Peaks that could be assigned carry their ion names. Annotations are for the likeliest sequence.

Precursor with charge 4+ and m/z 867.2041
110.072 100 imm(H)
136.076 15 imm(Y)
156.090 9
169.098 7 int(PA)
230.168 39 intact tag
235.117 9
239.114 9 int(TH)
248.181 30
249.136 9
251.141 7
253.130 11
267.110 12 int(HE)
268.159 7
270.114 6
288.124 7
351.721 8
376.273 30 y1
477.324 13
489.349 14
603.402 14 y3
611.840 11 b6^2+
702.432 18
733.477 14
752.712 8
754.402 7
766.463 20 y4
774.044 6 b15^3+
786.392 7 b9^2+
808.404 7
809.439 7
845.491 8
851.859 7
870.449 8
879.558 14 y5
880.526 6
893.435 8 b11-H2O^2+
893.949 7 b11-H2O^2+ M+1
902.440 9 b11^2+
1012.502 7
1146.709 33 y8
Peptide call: [TMT6plex]-YDK[TMT6plex]IEDM[Oxidation]AMMTHLHEPAVLYNLK[TMT6plex], 0.40 / [TMT6plex]-YDK[TMT6plex]IEDMAM[Oxidation]MTHLHEPAVLYNLK[TMT6plex], 0.40 / [TMT6plex]-YDK[TMT6plex]IEDMAMM[Oxidation]THLHEPAVLYNLK[TMT6plex], 0.05
Same sequence; the site is what is uncertain.
Neutral mass: 3464.787 Da

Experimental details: The sample analysed here came from Equus caballus. Conditions of this sample: strain: Warmblood; material: gluteus medius muscle; mixed groups: myofibrillar myopathy and control horses in one TMT10 set; extract: RIPA buffer protein extract, tryptic peptides. Protease for the digest: trypsin. Acquisition was done on Q Exactive HF.